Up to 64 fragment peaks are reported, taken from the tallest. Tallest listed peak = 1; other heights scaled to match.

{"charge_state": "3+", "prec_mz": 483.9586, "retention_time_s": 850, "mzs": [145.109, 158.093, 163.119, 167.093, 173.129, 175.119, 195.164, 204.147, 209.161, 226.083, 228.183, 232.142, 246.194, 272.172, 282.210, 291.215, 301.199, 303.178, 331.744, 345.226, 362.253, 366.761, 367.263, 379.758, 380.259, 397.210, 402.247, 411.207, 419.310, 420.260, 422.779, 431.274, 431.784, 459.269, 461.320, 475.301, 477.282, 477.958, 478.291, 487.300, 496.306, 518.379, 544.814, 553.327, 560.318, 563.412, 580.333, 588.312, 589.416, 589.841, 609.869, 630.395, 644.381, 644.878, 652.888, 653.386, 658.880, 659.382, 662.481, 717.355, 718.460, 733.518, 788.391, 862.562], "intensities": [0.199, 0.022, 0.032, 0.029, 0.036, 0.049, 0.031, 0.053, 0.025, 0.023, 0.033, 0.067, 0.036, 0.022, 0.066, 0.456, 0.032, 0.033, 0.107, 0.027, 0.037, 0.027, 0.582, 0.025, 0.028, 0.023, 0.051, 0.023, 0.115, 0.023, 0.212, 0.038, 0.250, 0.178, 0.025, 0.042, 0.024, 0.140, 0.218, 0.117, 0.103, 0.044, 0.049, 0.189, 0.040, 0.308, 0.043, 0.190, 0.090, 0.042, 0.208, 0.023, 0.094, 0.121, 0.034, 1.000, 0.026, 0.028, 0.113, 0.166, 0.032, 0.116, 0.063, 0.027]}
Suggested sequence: [+144.1021]-SLNEEAVK[+144.1021]K[+144.1021] (confidence 0.99)
Mods: an iTRAQ 4-plex tag on the N-terminus, an iTRAQ 4-plex tag on K8 and an iTRAQ 4-plex tag on K9 | Precursor mass error: -1.7 ppm | Intensity explained: 64% | Protein's organism: Homo sapiens | Order not fixed by the main ion series: none
Fragment matches: 291.22 y1, 563.41 y2, 282.21 y2^2+, 662.48 y3, 331.74 y3^2+, 733.52 y4, 367.26 y4^2+, 862.56 y5, 431.78 y5^2+, 496.31 y6^2+, 553.33 y7^2+, 609.87 y8^2+, 232.14 b1, 345.23 b2, 459.27 b3, 588.31 b4, 717.36 b5, 788.39 b6, 580.33 b8^2+, 422.78 y5-18^2+, 487.30 y6-18^2+, 544.81 y7-17^2+, 204.15 a1, 431.27 a3, 560.32 a4, 477.96 precursor-18^3+, 145.11 cleaved tag, 478.29 precursor-18^3+ 13C

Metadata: The biological source of the sample is Homo sapiens. Recorded for this sample: material: brain vessel tissue; groups in itraq mix: control and three intracranial aneurysm subgroups (pooled). The digesting enzyme was trypsin. Fragmentation was carried out by HCD, with LTQ Orbitrap as the instrument.